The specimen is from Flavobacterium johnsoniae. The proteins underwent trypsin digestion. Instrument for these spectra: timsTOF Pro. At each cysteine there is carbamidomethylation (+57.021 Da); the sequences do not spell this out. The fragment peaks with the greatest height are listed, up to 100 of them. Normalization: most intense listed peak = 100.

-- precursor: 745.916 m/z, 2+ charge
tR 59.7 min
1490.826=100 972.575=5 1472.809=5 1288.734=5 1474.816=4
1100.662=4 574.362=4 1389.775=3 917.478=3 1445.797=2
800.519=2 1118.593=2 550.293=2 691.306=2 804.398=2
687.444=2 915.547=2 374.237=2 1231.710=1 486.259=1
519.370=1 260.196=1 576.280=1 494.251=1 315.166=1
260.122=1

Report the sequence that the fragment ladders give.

Charge 2+ and m/z 745.916 put the neutral mass of the precursor at 1489.817 Da.

The y-ion series, read from the C-terminus, with a start of 19.018 (water plus a proton):
y2 260.196: +241.178 = perhaps K + L/I (order unknown)
y3 374.237: +114.041 = N
y5 574.362: +200.125 = perhaps L/I + S, or T + V (order unknown)
y6 687.444: +113.082 = L/I
y7 800.519: +113.075 = L/I
y8 915.547: +115.028 = D
y9 972.575: +57.028 = G
y10 1100.662: +128.087 = K
y11 1231.710: +131.048 = M
y12 1288.734: +57.024 = G
y13 1389.775: +101.041 = T
Whole peptide (MH+) minus the last y ion: 101.05 = T

b ladder, starting at 1.007 for a proton, read from the N-terminus:
b ion 260.122: +259.115 = perhaps C(+57.02) + V, or M + Q (order unknown)
b ion 576.280: +316.158 = residues left unassigned
b ion 691.306: +115.026 = D
b ion 804.398: +113.092 = L/I
b ion 917.478: +113.080 = L/I

So far the sequence reads TTGMKGDLL{200.125}N{241.178}, with masses in place of the unread parts. Mass does not tell L from I, so L stands for either.

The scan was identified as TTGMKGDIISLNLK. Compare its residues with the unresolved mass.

SL weighs 200.116, for the gap of 200.125.
LK weighs 241.179, for the gap of 241.178.
The whole peptide comes to 1489.817 Da, against 1489.817 measured.

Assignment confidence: 99%
Annotation:
* 260.122 = b3
* 260.196 = y2
* 315.166 = internal-SLN
* 374.237 = y3
* 494.251 = b10-NH3++
* 550.293 = b11-H2O++
* 574.362 = y5
* 576.280 = b6
* 687.444 = y6
* 691.306 = b7
* 800.519 = y7
* 804.398 = b8
* 915.547 = y8
* 917.478 = b9
* 972.575 = y9
* 1100.662 = y10
* 1231.710 = y11
* 1288.734 = y12
* 1389.775 = y13
* 1490.826 = p